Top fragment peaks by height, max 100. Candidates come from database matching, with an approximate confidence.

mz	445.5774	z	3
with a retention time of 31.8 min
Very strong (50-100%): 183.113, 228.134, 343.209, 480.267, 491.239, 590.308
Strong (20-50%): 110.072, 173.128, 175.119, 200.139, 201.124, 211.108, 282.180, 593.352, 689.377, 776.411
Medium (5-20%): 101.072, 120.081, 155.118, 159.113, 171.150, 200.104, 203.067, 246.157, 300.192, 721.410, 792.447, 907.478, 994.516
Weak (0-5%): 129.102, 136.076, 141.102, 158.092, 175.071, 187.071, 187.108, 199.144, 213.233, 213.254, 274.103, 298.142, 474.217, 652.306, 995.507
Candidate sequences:
#1 LNLSDAQLHPAR - 99%
Modified residues: none | Chemical formula: C57H95N19O18 | Monoisotopic mass: 1333.7102 Da | Precursor error: +0.1 ppm | Backbone bonds with an ion: 9 of 11 | Observed mass: 1333.710 Da
Labelled peaks:
* 175.119 = y1
* 246.157 = y2
* 343.209 = y3
* 480.267 = y4
* 593.352 = y5
* 721.410 = y6
* 792.447 = y7
* 907.478 = y8
* 228.134 = b2
* 158.092 = y1-NH3
* 211.108 = b2-NH3
* 200.139 = a2
* 175.071 = internal-SD-CO
* 187.071 = internal-DA
* 200.104 = internal-AQ
* 203.067 = internal-SD
* 274.103 = internal-SDA
* 101.072 = imm(Q)
* 110.072 = imm(H)
Likely also present: LSVVGAGMR/2 at m/z 445.25, with b2 201.124, b3 300.192, y5 491.239, y6 590.308, y7 689.377, y8 776.411

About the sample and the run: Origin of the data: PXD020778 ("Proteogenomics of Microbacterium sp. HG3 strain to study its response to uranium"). The sample was prepared from Microbacterium sp. Sample conditions: strain: HG3. Enzymatic digestion was performed using trypsin. Data acquired on Q Exactive HF.